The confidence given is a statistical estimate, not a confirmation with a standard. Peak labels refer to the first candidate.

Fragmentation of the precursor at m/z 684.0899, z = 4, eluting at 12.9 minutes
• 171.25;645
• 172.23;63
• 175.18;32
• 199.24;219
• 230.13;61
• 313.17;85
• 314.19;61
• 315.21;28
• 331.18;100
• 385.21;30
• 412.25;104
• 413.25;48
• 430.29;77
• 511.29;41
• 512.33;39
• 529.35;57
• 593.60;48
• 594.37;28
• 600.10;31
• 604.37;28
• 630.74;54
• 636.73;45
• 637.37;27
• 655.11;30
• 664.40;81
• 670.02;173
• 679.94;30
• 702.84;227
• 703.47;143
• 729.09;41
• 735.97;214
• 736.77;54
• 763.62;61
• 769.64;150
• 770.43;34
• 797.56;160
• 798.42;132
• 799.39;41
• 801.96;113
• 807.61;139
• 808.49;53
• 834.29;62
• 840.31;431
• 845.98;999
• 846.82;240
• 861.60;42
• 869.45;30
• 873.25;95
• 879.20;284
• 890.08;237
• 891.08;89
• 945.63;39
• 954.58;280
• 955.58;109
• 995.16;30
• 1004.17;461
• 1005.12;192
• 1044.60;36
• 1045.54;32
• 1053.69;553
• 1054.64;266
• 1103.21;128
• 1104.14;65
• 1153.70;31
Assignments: 171.25 = a2; 175.18 = y1; 199.24 = b2; 511.29 = b5-H2O; 604.37 = y5; 670.02 = y17³⁺; 702.84 = y18³⁺; 729.09 = y12²⁺; 735.97 = y19³⁺; 769.64 = y20³⁺; 797.56 = y13²⁺; 807.61 = y21³⁺; 845.98 = y22³⁺; 861.60 = y14²⁺; 879.20 = y23³⁺; 890.08 = y15²⁺; 954.58 = y16²⁺; 1004.17 = y17²⁺; 1053.69 = y18²⁺; 1103.21 = y19²⁺; 1153.70 = y20²⁺
Matches:
1. VVDNTVVVEGKHEEREDGHGMIQR | confident, 99%
Modified residues: none
Explained intensity: 59%
Bond coverage: 14 of 23
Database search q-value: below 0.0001
Residues whose order the peaks leave open: E13-H19, G20-Q23

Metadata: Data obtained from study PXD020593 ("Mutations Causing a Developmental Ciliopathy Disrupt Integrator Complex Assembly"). The study's record names Drosophila melanogaster and Homo sapiens. Experimental condition: strain: S2. The peptides come from proteins digested with trypsin. Tandem mass spectra were obtained on Orbitrap Fusion. Fragment tolerance: 0.5 m/z.